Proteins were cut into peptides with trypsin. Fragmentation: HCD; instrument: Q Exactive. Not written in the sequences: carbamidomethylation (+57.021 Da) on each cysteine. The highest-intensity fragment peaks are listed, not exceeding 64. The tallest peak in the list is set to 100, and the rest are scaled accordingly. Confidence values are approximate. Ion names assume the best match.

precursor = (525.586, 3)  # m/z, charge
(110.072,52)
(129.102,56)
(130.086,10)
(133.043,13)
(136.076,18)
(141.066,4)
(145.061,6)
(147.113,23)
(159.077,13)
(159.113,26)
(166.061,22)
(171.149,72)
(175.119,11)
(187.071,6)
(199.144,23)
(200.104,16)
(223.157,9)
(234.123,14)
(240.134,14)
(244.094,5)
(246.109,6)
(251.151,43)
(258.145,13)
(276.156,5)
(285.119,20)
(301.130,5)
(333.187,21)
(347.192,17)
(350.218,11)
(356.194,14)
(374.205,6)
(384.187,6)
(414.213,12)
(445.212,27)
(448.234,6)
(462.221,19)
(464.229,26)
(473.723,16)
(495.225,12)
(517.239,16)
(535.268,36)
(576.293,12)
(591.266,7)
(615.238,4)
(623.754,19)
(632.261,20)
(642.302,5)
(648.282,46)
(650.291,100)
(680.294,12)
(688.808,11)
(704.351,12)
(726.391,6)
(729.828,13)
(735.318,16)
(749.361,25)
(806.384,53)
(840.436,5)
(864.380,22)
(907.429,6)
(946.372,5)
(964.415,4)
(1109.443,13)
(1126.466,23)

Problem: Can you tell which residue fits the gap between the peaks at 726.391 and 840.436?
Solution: The observed gap, 114.045, agrees with the residue mass of asparagine (N), 114.043.

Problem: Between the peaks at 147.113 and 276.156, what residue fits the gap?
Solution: A residue mass of 129.043, that of glutamate (E), matches the observed gap of 129.043.

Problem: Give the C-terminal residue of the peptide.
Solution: Lysine, symbol K.

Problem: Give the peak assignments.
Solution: 147.113 = y_1; 276.156 = y_2; 347.192 = y_3; 462.221 = y_4; 591.266 = y_5; 648.282 = y_6; 735.318 = y_7; 1126.466 = y_10; 632.261 = y_11^2; 688.808 = y_12^2; 199.144 = b_2; 726.391 = b_6; 840.436 = b_7; 129.102 = y_1-H2O; 130.086 = y_1-NH3; 258.145 = y_2-H2O; 946.372 = y_9-NH3; 1109.443 = y_10-NH3; 623.754 = y_11-NH3^2; 680.294 = y_12-NH3^2; 729.828 = y_13-NH3^2; 171.149 = a_2; 145.061 = int. SG; 159.077 = int. GE-CO; 187.071 = int. GE; 223.157 = int. IH-CO; 251.151 = int. IH; 301.130 = int. HY; 350.218 = int. VIH; 414.213 = int. IHY; 110.072 = imm. H; 136.076 = imm. Y

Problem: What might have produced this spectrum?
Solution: VVIHYNNSGEDAEK
Estimated probability: 99%

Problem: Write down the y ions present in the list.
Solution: y1, y2, y3, y4, y5, y6, y7, y10, y11 and y12.

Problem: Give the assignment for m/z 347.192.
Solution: The ion y_3 gives the peak at m/z 347.192; it corresponds to the last 3 residues (AEK), charge 1+.

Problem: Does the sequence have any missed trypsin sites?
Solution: No missed sites.